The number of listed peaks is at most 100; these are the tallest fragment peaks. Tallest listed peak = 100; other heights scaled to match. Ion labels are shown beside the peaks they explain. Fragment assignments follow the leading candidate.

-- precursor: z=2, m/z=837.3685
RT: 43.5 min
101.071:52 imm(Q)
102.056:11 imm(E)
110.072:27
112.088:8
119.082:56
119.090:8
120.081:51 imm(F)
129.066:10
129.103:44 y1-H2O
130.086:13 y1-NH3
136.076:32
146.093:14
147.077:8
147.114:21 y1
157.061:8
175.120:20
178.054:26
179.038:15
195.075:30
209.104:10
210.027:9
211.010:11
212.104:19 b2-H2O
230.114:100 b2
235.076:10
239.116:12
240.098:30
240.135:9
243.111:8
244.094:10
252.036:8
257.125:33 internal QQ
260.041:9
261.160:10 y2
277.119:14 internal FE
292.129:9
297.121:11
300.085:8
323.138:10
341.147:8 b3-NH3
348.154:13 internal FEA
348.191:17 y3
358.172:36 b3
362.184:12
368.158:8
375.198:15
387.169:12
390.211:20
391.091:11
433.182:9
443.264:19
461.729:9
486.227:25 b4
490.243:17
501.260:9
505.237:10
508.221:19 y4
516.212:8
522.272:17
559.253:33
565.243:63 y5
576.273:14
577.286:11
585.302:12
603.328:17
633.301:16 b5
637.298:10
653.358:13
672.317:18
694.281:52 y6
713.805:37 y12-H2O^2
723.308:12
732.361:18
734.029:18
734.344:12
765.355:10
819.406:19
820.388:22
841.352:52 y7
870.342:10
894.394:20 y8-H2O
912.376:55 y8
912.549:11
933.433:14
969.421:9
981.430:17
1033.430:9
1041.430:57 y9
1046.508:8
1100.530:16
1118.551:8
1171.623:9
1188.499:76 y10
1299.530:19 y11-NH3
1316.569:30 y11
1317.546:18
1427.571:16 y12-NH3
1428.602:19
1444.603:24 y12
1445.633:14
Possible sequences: {"TQQQFEAFEGC(+57.02)SNK": "firm, 99%"}
Elemental formula: C70H104N20O26S
Theoretical neutral mass: 1672.7151 Da
Intensity explained: 50%
Cleavages seen: 12 of 13
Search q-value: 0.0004

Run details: The proteins had been digested by trypsin. Fragmentation: HCD; instrument: Q Exactive.